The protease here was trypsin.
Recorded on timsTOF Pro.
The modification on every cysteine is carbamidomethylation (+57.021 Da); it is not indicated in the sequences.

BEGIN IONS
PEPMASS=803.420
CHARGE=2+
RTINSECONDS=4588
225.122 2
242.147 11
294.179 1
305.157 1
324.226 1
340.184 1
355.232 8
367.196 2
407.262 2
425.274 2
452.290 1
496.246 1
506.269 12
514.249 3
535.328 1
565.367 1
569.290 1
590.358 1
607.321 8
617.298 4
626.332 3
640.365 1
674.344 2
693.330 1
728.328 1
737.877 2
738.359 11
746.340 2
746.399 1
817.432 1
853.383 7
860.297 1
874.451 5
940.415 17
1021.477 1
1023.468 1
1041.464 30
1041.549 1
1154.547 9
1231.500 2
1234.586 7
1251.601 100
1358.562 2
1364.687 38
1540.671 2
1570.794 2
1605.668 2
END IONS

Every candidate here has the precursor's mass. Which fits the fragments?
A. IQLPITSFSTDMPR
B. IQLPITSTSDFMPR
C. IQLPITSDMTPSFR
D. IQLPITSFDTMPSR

Option C. The matched b and y ions number 10 for A, 10 for B, 13 for C and 10 for D.

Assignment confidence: confident
Identified fragments: [(225.122, "b2-17"), (242.147, "b2"), (305.157, "y2-17"), (324.226, "int LPI"), (355.232, "b3"), (425.274, "int LPIT"), (452.290, "b4"), (506.269, "y4"), (514.249, "int PITSD"), (565.367, "b5"), (607.321, "y5"), (617.298, "y11-18(2+)"), (737.877, "y13-18(2+)"), (738.359, "y6"), (853.383, "y7"), (940.415, "y8"), (1023.468, "y9-18"), (1041.464, "y9"), (1154.547, "y10"), (1234.586, "y11-17"), (1251.601, "y11"), (1364.687, "y12")]